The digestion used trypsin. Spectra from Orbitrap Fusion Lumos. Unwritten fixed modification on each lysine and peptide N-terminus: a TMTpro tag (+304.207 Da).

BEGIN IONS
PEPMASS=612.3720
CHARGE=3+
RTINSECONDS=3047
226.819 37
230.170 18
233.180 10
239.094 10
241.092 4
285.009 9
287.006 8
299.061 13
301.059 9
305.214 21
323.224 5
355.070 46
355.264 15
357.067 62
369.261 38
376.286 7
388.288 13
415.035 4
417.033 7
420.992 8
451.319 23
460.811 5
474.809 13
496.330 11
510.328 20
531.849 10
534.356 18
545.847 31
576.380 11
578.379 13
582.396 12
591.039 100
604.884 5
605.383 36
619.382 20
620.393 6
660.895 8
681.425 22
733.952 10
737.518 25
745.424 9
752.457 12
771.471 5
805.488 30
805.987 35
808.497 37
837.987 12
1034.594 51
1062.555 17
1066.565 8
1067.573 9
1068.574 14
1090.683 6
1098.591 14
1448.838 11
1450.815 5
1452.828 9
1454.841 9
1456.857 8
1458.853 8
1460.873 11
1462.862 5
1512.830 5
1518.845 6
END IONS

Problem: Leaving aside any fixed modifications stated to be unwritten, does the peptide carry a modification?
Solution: Yes, modified as follows: oxidation on M7.

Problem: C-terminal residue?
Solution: Lysine, i.e. K.

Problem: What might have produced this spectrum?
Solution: KPNAAFM[Oxidation]K - 99%

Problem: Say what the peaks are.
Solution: 451.319 [y1], 745.424 [y3], 1098.591 [y7], 737.518 [b1], 369.261 [b1^2], 474.809 [b3^2], 510.328 [b4^2], 1090.683 [b5], 545.847 [b5^2], 619.382 [b6^2], 534.356 [y2-CH4SO], 681.425 [y3-CH4SO], 752.457 [y4-CH4SO], 1034.594 [y7-CH4SO], 591.039 [precursor-CH4SO^3], 305.214 [tag ion]